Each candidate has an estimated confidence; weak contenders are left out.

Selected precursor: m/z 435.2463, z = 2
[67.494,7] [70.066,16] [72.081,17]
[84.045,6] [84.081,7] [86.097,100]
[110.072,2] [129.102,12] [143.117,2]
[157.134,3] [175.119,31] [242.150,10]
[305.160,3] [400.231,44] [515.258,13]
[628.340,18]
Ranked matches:
1. AGILDPQR (98%)
Elemental formula: C37H64N12O12 | Theoretical neutral mass: 868.4767 Da | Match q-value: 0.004 | Protein: Beta-ketodecanoyl-(Acyl-carrier-protein) synthase (PP_4545, Q88EC1) | Position in protein: 90-97 | Organism: Pseudomonas putida | Observed mass: 868.478 Da | Order not shown by the fragments: A1-I3, P6-Q7
Ions assigned: 175.119 is y(1) +R; 400.231 is y(3) +PQ; 515.258 is y(4) +D; 628.340 is y(5) +L; 242.150 is b(3) +AGI; 70.066 is P immonium; 84.045 is Q-NH3 immonium; 86.097 is L/I immonium

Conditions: Species of origin: Pseudomonas putida KT2440. Recorded for this sample: strain: PaW85 (KT2440 isogenic); material: whole cells; genotype: rluA deletion; medium: M9 glucose + casamino acids; time: mid-log phase. Proteins were cut into peptides with trypsin. Note that the instrument was LTQ Orbitrap XL.